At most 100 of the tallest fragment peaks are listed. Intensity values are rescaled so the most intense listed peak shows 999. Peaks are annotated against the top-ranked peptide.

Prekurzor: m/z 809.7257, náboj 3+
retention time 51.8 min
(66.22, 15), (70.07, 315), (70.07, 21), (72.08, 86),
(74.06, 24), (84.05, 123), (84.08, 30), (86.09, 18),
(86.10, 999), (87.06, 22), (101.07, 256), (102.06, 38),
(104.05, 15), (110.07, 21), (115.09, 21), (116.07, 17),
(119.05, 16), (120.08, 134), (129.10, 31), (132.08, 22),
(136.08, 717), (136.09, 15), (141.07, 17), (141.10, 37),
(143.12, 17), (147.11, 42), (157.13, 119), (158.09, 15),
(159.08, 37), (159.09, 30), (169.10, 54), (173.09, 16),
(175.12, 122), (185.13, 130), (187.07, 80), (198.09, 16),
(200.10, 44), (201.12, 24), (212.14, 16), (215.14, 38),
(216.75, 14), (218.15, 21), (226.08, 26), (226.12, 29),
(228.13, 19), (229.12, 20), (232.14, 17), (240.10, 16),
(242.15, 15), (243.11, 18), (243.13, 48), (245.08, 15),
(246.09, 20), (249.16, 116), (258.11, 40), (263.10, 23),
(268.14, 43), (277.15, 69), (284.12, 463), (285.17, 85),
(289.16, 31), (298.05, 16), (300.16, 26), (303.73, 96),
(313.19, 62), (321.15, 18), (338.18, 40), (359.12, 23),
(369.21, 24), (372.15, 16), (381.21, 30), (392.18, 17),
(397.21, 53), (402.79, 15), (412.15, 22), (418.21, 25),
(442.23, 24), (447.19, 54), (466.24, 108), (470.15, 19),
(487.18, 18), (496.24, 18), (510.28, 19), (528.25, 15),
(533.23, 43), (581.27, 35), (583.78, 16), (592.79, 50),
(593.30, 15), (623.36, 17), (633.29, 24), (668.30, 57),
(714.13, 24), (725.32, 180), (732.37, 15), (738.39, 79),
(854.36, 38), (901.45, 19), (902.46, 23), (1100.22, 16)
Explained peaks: y1 +R (175.12); y2 +Y (338.18); y3 +Q (466.24); y4 +D (581.27); y5 +S (668.30); y6 +G (725.32); y7 +E (854.36); b2 +QR (285.17); b4 +PQ (510.28); b5 +L (623.36); b6 +D (738.39); b7 +Y (901.45); b10++ +PAD (592.79); y1-NH3 (158.09); y2-NH3 (321.15); b2-NH3 (268.14); b7-H2O++ (442.23); b10-H2O++ (583.78); a1 (101.07); int(PA-CO) (141.10); int(AD-CO) (159.08); int(PA) (169.10); int(AD) (187.07); int(LD-CO) (201.12); int(LE-CO) (215.14); int(PQ) (226.12); int(LD) (229.12); int(LE) (243.13); int(LY-CO) (249.16); int(LY) (277.15); int(PAD) (284.12); int(ADL) (300.16); int(LDY) (392.18); int(PADL) (397.21); int(DYPA) (447.19); imm P (70.07); imm E-H2O (84.05); imm L/I (86.10); imm E (102.06); imm Y (136.08)
Putative peptide: QRPQLDYPADLYLEGSDQYR, probability 99%
Modifications: none; Formula: C107H159N29O36; Theoretical neutral mass: 2426.1503 Da; Precursor error: +2.1 ppm; Precursor neutral mass: 2426.155 Da

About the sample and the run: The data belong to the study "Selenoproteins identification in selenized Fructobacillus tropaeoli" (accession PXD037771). The origin of the sample is Fructobacillus tropaeoli. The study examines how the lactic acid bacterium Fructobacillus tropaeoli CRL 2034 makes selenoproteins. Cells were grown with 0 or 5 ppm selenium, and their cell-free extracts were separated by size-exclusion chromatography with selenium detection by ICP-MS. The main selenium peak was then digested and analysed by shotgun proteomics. Cell-free extract separated by SEC (Superdex 200) with ICP-MS detection of Se; main peak collected, reduced (DTT), alkylated (iodoacetamide), trypsin digested on filter; nanoLC C18 90 min gradient, Q Exactive HF MS/MS. Sample details: strain: CRL 2034; material: cell-free extract; medium: MRSf; time: 24 h growth; extract: size-exclusion chromatography selenium peak fraction, trypsin digest. Cleaved with trypsin. Recorded with HCD fragmentation (instrument: Q Exactive HF).